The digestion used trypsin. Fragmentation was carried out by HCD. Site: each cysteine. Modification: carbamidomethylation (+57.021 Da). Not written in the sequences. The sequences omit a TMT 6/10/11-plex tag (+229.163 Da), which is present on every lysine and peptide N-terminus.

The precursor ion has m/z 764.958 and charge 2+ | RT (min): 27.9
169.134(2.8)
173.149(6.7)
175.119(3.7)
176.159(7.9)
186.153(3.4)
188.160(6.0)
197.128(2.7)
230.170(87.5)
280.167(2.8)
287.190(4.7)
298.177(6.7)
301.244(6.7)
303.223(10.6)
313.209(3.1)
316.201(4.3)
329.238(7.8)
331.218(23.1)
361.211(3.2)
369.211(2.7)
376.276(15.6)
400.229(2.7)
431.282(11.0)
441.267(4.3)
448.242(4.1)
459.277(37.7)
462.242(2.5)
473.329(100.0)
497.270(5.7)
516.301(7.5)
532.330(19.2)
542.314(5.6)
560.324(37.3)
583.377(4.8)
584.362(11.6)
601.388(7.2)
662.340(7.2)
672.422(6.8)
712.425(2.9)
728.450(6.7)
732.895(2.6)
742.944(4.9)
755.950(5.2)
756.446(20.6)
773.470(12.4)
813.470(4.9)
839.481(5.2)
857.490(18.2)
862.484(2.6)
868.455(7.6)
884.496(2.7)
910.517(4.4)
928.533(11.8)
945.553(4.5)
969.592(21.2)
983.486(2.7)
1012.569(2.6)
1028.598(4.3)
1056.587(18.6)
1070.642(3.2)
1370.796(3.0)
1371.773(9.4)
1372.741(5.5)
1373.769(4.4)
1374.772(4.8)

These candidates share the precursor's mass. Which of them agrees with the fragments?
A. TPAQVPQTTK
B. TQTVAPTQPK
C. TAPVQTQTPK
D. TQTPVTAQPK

It's D: TQTPVTAQPK. A count of matched b and y ions gives 2 for A, 10 for B, 4 for C and 14 for D.

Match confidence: 0.99
Identified fragments: {"y2+": 473.329, "intact tag": 230.170, "b2+": 459.277, "b3+": 560.324, "b1+": 331.218, "y7+": 969.592, "b5+": 756.446, "a3+": 532.330, "b8+": 1056.587, "b6+": 857.490, "y1+": 376.276, "y5+": 773.470, "b7+": 928.533, "y3-NH3+": 584.362, "a2+": 431.282, "a1+": 303.223, "y3+": 601.388, "y4+": 672.422, "internal TPV": 298.177, "a5+": 728.450, "internal PVTAQ": 497.270, "b3-H2O+": 542.314, "b6-H2O+": 839.481, "precursor-H2O++": 755.950, "y3-H2O+": 583.377, "b7-H2O+": 910.517, "a8+": 1028.598, "b2-H2O+": 441.267, "y8+": 1070.642, "internal TPV-H2O": 280.167, "internal PV-CO": 169.134, "internal PVTA": 369.211, "internal PV": 197.128}